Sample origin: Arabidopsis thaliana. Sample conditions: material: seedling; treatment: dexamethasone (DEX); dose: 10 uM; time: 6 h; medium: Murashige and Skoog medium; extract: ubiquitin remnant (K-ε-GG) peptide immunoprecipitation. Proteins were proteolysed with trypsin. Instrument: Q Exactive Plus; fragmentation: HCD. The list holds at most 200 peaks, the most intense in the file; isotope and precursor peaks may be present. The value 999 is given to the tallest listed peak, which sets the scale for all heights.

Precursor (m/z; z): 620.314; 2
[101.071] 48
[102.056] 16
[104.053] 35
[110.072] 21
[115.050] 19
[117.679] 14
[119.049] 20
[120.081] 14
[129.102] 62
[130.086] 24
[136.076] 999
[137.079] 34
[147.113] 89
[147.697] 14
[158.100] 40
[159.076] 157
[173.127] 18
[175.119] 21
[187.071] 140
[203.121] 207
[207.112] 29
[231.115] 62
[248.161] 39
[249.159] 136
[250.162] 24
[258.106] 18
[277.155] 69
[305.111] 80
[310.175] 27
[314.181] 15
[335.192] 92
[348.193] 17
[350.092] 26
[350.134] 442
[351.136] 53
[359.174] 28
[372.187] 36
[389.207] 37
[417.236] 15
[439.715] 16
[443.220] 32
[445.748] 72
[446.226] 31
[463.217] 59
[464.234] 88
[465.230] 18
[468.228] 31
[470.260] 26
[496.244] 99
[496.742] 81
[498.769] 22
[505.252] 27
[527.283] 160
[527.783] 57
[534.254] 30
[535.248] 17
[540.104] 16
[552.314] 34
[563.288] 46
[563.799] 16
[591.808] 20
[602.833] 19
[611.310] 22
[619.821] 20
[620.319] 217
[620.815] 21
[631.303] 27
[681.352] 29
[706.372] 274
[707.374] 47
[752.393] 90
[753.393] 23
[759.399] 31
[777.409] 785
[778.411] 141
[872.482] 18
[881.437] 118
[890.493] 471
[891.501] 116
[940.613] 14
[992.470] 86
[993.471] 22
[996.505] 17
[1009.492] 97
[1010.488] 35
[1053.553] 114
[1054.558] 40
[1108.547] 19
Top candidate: DAYLAK(gg)ESTK
Conf.: secure, 99%
PTMs: a diglycine remnant of ubiquitin on K6 | Bonds covered: 8 of 9 | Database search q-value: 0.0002 | Order not fixed by the main ion series: D1-A2
Assigned peaks:
102.06 → imm(E)
129.10 → y1-H2O
130.09 → y1-NH3
136.08 → imm(Y)
137.08 → imm(Y) M+1
147.11 → y1
159.08 → a2
187.07 → b2
248.16 → y2
249.16 → int YL-CO
250.16 → int YL-CO M+1
277.16 → int YL
314.18 → int AK(gg)
335.19 → y3
348.19 → int AYL
350.13 → b3
351.14 → b3 M+1
372.19 → int K(gg)E
389.21 → y6 2+
445.75 → y7 2+
446.23 → y4-H2O
463.22 → b4
464.23 → y4
527.28 → y8 2+
527.78 → y8 2+ M+1
534.25 → b5
611.31 → precursor-H2O 2+
706.37 → y5
707.37 → y5 M+1
759.40 → y6-H2O
777.41 → y6
778.41 → y6 M+1
872.48 → y7-H2O
890.49 → y7
891.50 → y7 M+1
992.47 → b8
993.47 → b8 M+1
1053.55 → y8
1054.56 → y8 M+1